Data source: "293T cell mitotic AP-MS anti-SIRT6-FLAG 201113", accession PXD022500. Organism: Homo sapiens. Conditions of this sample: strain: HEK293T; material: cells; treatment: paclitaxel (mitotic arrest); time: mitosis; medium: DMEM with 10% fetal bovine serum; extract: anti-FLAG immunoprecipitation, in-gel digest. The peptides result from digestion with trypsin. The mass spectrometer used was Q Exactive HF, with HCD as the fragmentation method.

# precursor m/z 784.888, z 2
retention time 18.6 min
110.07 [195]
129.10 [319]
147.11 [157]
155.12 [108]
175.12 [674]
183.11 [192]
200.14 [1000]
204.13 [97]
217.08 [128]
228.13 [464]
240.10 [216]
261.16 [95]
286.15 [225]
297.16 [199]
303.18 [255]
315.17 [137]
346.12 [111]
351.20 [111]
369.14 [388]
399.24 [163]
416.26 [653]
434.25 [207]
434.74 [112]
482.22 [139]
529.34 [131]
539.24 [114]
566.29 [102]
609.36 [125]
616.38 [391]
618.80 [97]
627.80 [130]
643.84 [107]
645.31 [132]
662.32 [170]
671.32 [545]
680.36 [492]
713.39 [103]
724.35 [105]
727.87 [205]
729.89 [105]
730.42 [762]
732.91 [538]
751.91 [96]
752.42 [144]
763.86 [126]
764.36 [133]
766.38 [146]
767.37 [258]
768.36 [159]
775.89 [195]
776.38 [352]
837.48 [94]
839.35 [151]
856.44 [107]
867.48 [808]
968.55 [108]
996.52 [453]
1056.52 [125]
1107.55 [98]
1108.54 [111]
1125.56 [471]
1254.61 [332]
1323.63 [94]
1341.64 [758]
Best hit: NLSEEEHNSIIQR [99%]
PTMs: none
Monoisotopic mass: 1567.7590 Da
Intensity explained: 65%
Cleavages seen: 12 of 12
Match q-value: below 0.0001
From protein: SNF-related serine/threonine-protein kinase (SNRK, Q9NRH2)
Measured neutral mass: 1567.761 Da
Annotation:
- 110.07: immonium H
- 175.12: y(1)
- 200.14: a(2)
- 217.08: internal SE
- 228.13: b(2)
- 286.15: y(2)-NH3
- 297.16: b(3)-H2O
- 303.18: y(2)
- 315.17: b(3)
- 346.12: internal SEE
- 399.24: y(3)-NH3
- 416.26: y(3)
- 529.34: y(4)
- 616.38: y(5)
- 618.80: y(10)-H2O++
- 627.80: y(10)++
- 662.32: y(11)-H2O++
- 671.32: y(11)++
- 727.87: y(12)++
- 730.42: y(6)
- 775.89: precursor-H2O++
- 776.38: precursor-NH3++
- 839.35: b(7)
- 867.48: y(7)
- 996.52: y(8)
- 1107.55: y(9)-H2O
- 1108.54: y(9)-NH3
- 1125.56: y(9)
- 1254.61: y(10)
- 1323.63: y(11)-H2O
- 1341.64: y(11)